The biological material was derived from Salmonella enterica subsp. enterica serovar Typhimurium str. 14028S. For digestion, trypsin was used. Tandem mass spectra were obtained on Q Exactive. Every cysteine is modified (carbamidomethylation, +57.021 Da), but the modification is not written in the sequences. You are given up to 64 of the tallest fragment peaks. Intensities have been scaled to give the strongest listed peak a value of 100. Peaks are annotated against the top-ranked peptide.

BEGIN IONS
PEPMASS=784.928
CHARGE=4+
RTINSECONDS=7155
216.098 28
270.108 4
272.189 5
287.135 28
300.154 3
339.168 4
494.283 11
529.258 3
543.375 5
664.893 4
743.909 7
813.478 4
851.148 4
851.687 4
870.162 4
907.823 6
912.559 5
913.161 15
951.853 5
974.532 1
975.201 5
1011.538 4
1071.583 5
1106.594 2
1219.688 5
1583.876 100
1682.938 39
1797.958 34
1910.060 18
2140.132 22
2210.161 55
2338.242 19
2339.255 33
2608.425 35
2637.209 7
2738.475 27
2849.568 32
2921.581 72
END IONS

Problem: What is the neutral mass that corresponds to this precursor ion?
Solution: Using (m/z − 1.00728) × 4, the mass is 3135.683 Da.

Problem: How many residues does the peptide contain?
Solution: Residues: 29.

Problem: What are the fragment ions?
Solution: 216.098 [b2]; 270.108 [b3-NH3]; 272.189 [y4++]; 287.135 [b3]; 300.154 [internal IEG]; 494.283 [y8++]; 529.258 [b5]; 543.375 [y4]; 664.893 [y11++]; 743.909 [y13++]; 851.148 [y23+++]; 870.162 [y24+++]; 913.161 [y25+++]; 974.532 [y27+++]; 1219.688 [y22++]; 1583.876 [y14]; 1682.938 [y15]; 1797.958 [y16]; 2140.132 [y19]; 2339.255 [y21]; 2608.425 [y24]; 2921.581 [y27]

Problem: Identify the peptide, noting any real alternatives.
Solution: SQAIEGLVKANDIDVPSALIDSEIDVLRR (confidence 99%)

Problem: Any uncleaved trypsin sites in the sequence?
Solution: Yes: after K9 and R28 (2 in all).

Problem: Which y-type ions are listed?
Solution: y4, y8, y11, y13, y14, y15, y16, y19, y21, y22, y23, y24, y25 and y27.